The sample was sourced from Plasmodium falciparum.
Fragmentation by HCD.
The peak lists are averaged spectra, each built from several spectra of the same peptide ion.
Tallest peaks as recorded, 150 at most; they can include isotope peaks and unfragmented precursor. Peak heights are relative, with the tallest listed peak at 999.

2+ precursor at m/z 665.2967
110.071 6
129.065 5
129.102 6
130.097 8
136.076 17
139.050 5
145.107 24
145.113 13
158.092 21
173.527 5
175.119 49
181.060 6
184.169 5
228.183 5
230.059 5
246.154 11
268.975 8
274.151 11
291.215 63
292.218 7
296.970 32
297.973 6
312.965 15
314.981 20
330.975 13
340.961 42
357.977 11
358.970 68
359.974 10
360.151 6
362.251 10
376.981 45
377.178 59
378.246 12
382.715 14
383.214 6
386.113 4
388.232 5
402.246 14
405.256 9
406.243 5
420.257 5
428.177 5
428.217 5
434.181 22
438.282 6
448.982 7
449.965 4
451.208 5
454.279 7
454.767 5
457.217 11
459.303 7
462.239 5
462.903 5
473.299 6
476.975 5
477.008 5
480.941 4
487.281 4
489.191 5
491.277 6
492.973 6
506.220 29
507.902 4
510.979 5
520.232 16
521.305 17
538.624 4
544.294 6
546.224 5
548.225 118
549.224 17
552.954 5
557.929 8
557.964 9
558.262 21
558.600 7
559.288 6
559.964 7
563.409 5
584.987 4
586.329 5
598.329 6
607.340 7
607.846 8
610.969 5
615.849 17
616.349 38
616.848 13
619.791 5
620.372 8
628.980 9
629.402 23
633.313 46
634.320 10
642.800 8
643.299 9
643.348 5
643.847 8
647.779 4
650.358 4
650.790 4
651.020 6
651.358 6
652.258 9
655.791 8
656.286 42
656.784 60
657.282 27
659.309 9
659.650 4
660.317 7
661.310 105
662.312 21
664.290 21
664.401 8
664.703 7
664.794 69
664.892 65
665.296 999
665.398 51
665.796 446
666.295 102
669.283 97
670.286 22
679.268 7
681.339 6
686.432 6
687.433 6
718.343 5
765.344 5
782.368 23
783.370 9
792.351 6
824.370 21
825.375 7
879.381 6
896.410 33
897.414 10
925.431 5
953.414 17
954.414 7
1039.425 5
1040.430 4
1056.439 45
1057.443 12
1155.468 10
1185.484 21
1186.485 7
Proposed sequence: (itraq4)-EC(cam)NIYESDR [99%]
Modified residues: an iTRAQ 4-plex tag on the N-terminus and carbamidomethylation on C2; Molecular formula: C51[13C]3H84N15[15N]O21S; Calculated mass: 1328.5789 Da; Order not shown by the fragments: S7-D8
Assignments: 665.296 prec^2, 665.796 prec^2 13C, 548.225 b3, 661.310 b4, 666.295 prec^2 13C2, 669.283 y5, 656.784 prec-17^2, 377.178 y3, 175.119 y1, 633.313 a4, 1056.439 y8, 656.286 prec-18^2, 896.410 y7, 506.220 y4, 657.282 prec-17^2 13C, 145.107 tag ion, 782.368 y6, 670.286 y5 13C, 434.181 b2, 824.370 b5, 662.312 b4 13C, 158.092 y1-17, 136.076 imm(Y), 549.224 b3 13C, 953.414 b6, 520.232 a3, 1057.443 y8 13C, 246.154 a1, 274.151 b1, 1155.468 b8, 634.320 a4 13C, 897.414 y7 13C, 783.370 y6 13C, 652.258 y5-17, 643.299 b4-18, 825.375 b5 13C, 954.414 b6 13C, 360.151 y3-17, 879.381 y7-17, 765.344 y6-17, 489.191 y4-17, 925.431 a6